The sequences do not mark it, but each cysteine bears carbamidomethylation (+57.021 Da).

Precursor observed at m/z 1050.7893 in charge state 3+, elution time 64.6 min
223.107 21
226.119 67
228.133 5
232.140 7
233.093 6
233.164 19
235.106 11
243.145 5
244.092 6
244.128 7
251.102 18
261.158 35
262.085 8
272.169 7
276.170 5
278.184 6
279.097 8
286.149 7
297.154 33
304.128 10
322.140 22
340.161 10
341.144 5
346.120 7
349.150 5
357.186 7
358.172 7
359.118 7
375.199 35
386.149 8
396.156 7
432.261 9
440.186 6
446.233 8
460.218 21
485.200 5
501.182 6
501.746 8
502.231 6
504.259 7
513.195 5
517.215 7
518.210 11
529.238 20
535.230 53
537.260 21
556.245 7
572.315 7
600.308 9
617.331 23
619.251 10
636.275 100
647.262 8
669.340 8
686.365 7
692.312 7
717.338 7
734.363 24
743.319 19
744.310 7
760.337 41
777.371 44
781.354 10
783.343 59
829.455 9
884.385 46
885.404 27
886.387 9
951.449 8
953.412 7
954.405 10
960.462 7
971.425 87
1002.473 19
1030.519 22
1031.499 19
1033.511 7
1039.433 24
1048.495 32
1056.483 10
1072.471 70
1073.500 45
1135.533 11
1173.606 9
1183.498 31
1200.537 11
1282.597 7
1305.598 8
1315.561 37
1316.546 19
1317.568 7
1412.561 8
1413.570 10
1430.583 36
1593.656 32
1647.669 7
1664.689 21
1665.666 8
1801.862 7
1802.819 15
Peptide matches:
1) IFK[Carbamyl]NACPQAYSYAYDDQTSTFTCNNK | good, 90%
Formula: C136H196N36O47S2 | Calculated monoisotopic mass: 3149.3495 Da | Error: -1.1 ppm | Explained intensity: 72% | Protein: Thaumatin-like protein (DPMN_098697, A0A9D4LCL7) | Position in protein: 203-228 | Taxon: Dreissena polymorpha | Precursor neutral mass: 3149.346 Da
Interpreted peaks: int YS-CO (223.107) | int PQ (226.119) | int YS-H2O (233.093) | a2 (233.164) | int AY (235.106) | b2-H2O (243.145) | int DQ (244.092) | y2-NH3 (244.128) | int YS (251.102) | b2 (261.158) | int TC (262.085) | int YD (279.097) | int K[Carbamyl]N (286.149) | int PQA (297.154) | int AYS-H2O (304.128) | int AYS (322.140) | int NAC (346.120) | y3-H2O (357.186) | y3-NH3 (358.172) | int DDQ (359.118) | y3 (375.199) | int CPQ (386.149) | b3 (432.261) | int PQAY (460.218) | int AYSY (485.200) | b8^2 (501.746) | int FK[Carbamyl]NA (504.259) | int YAYD (513.195) | y4-H2O (517.215) | y4-NH3 (518.210) | y4 (535.230) | b9^2 (537.260) | b5-NH3 (600.308) | b5 (617.331) | y5-NH3 (619.251) | y5 (636.275) | b6-NH3 (760.337) | b6 (777.371) | y6 (783.343) | y7 (884.385) | y8-H2O (953.412) | y8-NH3 (954.405) | y8 (971.425) | b8 (1002.473) | y17^2 (1039.433) | b9-NH3 (1056.483) | y9 (1072.471) | y10-NH3 (1183.498) | y10 (1200.537) | b11-H2O (1305.598) | y11 (1315.561) | y12-H2O (1412.561) | y12-NH3 (1413.570) | y12 (1430.583) | y13 (1593.656) | y14-NH3 (1647.669) | y14 (1664.689)

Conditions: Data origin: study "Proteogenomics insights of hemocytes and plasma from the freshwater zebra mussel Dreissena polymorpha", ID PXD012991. Sampled organism(s): Dreissena polymorpha. Proteolytic enzyme: trypsin. MS used: Q Exactive.